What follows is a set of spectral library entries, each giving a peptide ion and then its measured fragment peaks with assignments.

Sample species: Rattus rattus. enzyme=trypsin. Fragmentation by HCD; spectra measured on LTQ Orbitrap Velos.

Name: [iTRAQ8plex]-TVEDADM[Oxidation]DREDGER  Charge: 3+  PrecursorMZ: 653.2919
[130.086, 0.04]
[158.092, 0.02] y1-NH3
[158.117, 0.15]
[173.128, 0.03]
[175.119, 0.16] y1
[186.076, 0.02]
[188.128, 0.05]
[201.184, 0.05]
[203.183, 0.03]
[219.194, 0.03]
[277.175, 0.05]
[321.165, 0.03]
[333.202, 0.81]
[335.144, 0.05]
[345.165, 0.02]
[349.160, 0.08]
[361.182, 0.25] y3
[362.230, 0.02]
[365.192, 0.03]
[375.211, 0.02]
[377.191, 1.00]
[381.180, 0.13] y6^2
[388.246, 0.06]
[406.257, 0.06] b1
[438.693, 0.03] y7^2
[444.578, 0.03]
[445.120, 0.04]
[445.238, 0.04]
[466.239, 0.13]
[476.211, 0.04] y4
[480.211, 0.21] y8-CH4SO^2
[487.314, 0.02] b2-H2O
[505.325, 0.05] b2
[512.211, 0.04] y8^2
[522.265, 0.06]
[537.305, 0.05]
[573.244, 0.17]
[581.290, 0.04]
[587.240, 0.02] y5-H2O
[588.808, 0.03]
[599.242, 0.02]
[605.246, 0.07] y5
[620.807, 0.03]
[625.958, 0.05]
[630.757, 0.04]
[631.632, 0.02]
[631.961, 0.38] parent-CH4SO^3
[634.369, 0.04] b3
[635.307, 0.11]
[695.278, 0.03]
[744.328, 0.02] y6-NH3
[744.811, 0.04]
[749.394, 0.11] b4
[767.349, 0.04]
[785.305, 0.03]
[795.336, 0.17]
[827.335, 0.02]
[838.345, 0.02]
[859.354, 0.02] y7-NH3
[860.379, 0.03]
[866.384, 0.02]
[874.386, 0.02]
[875.386, 0.02]
[935.458, 0.05] b6
Posterior probability: 0.99

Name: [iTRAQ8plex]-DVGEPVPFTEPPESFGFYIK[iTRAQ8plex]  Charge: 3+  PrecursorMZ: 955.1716
[102.055, 0.06] immonium E
[126.055, 0.06]
[136.076, 0.10] immonium Y
[139.086, 0.04]
[141.094, 0.07]
[143.101, 0.07]
[145.103, 0.07]
[147.110, 0.06]
[149.117, 0.04]
[169.134, 0.06]
[175.120, 0.04]
[195.113, 0.11] int. PP
[199.108, 0.13] int. EP-CO
[201.184, 0.27]
[203.184, 0.15]
[205.190, 0.07]
[215.121, 0.04]
[217.134, 0.32] int. PF-CO
[219.195, 0.12]
[221.194, 0.08]
[223.201, 0.04]
[227.103, 0.22] int. EP
[231.101, 0.04] int. TE
[245.129, 0.23] int. PF
[249.123, 0.05] int. FT
[284.125, 0.04] int. GEP
[292.129, 0.04] int. SFG
[296.124, 0.12] int. PES-H2O
[296.161, 0.04]
[302.151, 0.04]
[305.210, 0.07] whole tag
[314.135, 0.17] int. PES
[324.156, 0.19] int. EPP
[328.166, 0.37] int. PFT-H2O
[346.176, 0.11] int. PFT
[383.191, 0.05] int. VGEP
[393.177, 0.09]
[411.187, 0.10] int. PPES
[416.261, 0.07]
[419.234, 0.04]
[420.236, 1.00] b1
[429.212, 0.04]
[451.315, 0.38] y1
[457.209, 0.07]
[475.217, 0.05] int. PFTE
[491.309, 0.09] a2
[519.305, 0.34] b2
[530.262, 0.06]
[564.398, 0.18] y2
[576.327, 0.28] b3
[677.374, 0.22] a4
[687.361, 0.04] b4-H2O
[704.368, 0.04]
[705.370, 0.82] b4
[727.463, 0.11] y3
[734.348, 0.08]
[745.408, 0.04]
[802.422, 0.33] b5
[855.493, 0.04]
[873.494, 0.26] a6
[883.479, 0.03] b6-H2O
[897.417, 0.04]
[901.490, 0.39] b6
[931.555, 0.08] y5
Posterior probability: 0.99

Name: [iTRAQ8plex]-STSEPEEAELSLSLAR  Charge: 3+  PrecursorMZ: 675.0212
[102.055, 0.35] immonium E
[130.050, 0.06]
[141.094, 0.05]
[143.100, 0.06]
[145.108, 0.07]
[147.109, 0.06]
[155.082, 0.06]
[158.092, 0.13] y1-NH3
[173.092, 0.09] int. EA-CO
[173.129, 0.17] int. LS-CO
[175.119, 0.47] y1
[183.076, 0.07] int. EA-H2O
[199.108, 0.31] int. EP-CO
[201.087, 0.17] int. EA
[201.124, 0.20] int. LS
[201.184, 0.11]
[203.184, 0.05]
[209.092, 0.05] int. EP-H2O
[215.139, 0.06]
[219.194, 0.07]
[225.124, 0.05]
[227.103, 0.56] int. EP
[229.130, 0.17] y2-NH3
[241.082, 0.05] int. EE-H2O
[246.156, 0.13] y2
[259.093, 0.08] int. EE
[270.145, 0.10] int. SLS-H2O
[288.156, 0.10] int. SLS
[296.197, 0.05]
[305.210, 0.07] whole tag
[312.119, 0.07] int. EEA-H2O
[312.156, 0.05]
[330.130, 0.06] int. EEA
[338.135, 0.07] int. EPE-H2O
[342.214, 0.06] y3-NH3
[356.146, 0.43] int. EPE
[359.241, 0.12] y3
[374.232, 0.14]
[383.225, 0.07]
[392.242, 0.23] b1
[427.183, 0.07] int. PEEA
[429.245, 0.06] y4-NH3
[445.120, 0.13]
[446.272, 0.38] y4
[475.279, 0.14] b2-H2O
[493.289, 0.17] b2
[544.300, 0.08]
[552.328, 0.07] a3
[559.357, 0.25] y5
[562.311, 0.27] b3-H2O
[580.322, 0.24] b3
[646.389, 0.67] y6
[663.359, 0.07]
[681.370, 0.27] a4
[691.354, 0.26] b4-H2O
[709.364, 1.00] b4
[759.472, 0.42] y7
[870.507, 0.06] y8-H2O
[888.515, 0.22] y8
[907.463, 0.05] a6
[935.460, 0.23] b6
[959.553, 0.17] y9
[1064.503, 0.09] b7
[1088.597, 0.09] y10
Posterior probability: 0.99